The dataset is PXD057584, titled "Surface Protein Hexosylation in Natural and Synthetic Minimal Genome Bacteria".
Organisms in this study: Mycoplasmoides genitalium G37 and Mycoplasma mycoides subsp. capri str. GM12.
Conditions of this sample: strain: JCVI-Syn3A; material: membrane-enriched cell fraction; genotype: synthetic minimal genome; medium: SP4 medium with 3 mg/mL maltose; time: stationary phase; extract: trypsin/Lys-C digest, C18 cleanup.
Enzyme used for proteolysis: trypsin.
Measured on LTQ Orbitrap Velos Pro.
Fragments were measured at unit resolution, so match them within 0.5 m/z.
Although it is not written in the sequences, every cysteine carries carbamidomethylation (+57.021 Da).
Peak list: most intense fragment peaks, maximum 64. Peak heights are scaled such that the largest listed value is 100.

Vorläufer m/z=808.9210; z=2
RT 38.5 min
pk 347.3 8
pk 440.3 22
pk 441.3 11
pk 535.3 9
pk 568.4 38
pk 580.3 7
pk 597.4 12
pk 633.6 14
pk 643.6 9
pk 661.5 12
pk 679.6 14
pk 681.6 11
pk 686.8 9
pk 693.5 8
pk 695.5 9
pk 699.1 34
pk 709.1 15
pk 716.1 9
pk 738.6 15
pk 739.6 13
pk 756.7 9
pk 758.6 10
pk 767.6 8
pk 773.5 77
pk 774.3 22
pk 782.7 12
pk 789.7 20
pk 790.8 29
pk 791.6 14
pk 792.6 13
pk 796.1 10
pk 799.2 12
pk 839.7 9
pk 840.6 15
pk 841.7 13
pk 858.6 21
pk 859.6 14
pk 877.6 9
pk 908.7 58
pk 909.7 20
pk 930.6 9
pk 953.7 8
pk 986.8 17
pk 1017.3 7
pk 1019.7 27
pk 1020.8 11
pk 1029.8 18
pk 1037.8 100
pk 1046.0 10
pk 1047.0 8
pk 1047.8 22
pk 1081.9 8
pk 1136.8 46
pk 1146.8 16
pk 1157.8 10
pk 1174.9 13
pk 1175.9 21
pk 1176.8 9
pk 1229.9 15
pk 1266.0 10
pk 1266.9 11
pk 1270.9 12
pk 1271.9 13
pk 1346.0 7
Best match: GYMEVETPILHSLK
ID confidence: 99%
Mods: none | Formula: C73H117N17O22S | Calculated monoisotopic mass: 1615.8280 Da | Intensity explained: 34% | Bonds covered: 7 of 13 | Protein match: Lysine--tRNA ligase (lysS, Q6MUG2) | Location: 197-210 | Stretches of unproven order: G1-Y2, T7-I9, L10-H11, S12-K14
Fragment ions:
- y3, 347.3
- b5, 580.3
- y5, 597.4
- y11^2+, 633.6
- a6, 681.6
- y6-17, 693.5
- y12^2+, 699.1
- y8, 908.7
- y8 iso1, 909.7
- y9-18, 1019.7
- y9-18 iso1, 1020.8
- y9, 1037.8
- y10, 1136.8
- y11, 1266.0
- b11, 1270.9